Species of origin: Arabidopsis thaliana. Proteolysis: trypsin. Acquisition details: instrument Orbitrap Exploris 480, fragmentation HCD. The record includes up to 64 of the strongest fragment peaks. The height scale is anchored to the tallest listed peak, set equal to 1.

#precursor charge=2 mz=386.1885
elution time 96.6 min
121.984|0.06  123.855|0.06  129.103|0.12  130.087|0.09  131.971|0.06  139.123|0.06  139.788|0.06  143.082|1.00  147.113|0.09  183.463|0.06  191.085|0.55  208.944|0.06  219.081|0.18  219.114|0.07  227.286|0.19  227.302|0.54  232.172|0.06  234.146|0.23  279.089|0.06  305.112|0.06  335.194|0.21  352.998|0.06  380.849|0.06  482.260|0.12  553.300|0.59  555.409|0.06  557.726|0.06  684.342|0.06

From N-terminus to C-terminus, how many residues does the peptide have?
Peptide length = 7 residues.

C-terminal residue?
K, lysine.

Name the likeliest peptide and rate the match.
MSAFTSK - near certain

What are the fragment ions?
y1-H2O (129.103), y1-NH3 (130.087), y1 (147.113), a2 (191.085), b2 (219.081), int(AF) (219.114), y2 (234.146), y3 (335.194), y4 (482.260), y5 (553.300)

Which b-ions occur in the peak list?
b2.